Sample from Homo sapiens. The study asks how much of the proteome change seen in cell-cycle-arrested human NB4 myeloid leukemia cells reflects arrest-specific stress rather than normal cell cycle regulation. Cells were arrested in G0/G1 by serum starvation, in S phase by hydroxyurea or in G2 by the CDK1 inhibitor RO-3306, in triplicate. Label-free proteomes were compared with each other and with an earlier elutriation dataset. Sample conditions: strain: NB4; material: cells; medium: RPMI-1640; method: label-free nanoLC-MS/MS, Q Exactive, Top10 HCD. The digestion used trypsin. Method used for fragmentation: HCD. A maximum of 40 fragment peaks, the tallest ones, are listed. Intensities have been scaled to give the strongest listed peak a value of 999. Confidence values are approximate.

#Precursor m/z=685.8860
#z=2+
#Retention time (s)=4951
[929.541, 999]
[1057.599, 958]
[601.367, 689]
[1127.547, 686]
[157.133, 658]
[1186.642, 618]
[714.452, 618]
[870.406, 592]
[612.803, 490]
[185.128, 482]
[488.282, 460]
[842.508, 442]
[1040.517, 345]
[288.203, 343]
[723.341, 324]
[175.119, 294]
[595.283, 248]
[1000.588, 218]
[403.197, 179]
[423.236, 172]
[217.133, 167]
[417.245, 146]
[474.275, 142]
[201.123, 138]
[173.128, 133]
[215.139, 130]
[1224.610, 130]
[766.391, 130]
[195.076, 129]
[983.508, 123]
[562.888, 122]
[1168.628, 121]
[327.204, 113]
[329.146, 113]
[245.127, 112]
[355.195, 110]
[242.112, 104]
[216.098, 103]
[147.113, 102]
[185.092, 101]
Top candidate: ALQ(deam)GASQIIAEIR
Estimated probability: 99%
Mods: deamidation on Q3 | Chemical formula: C59H103N17O20 | Calculated monoisotopic mass: 1369.7565 Da | Bond coverage: 10 of 12 | From protein: Dynamin-1-like protein (DNM1L, O00429) | Residues: 719-731 | Protein's organism: Homo sapiens
Peak labels:
mz,ion
175.119,y_1
288.203,y_2
417.245,y_3
488.282,y_4
601.367,y_5
714.452,y_6
842.508,y_7
929.541,y_8
1057.599,y_10
1186.642,y_11
185.128,b_2
1168.628,y_11-18
157.133,a_2
216.098,internal-SQ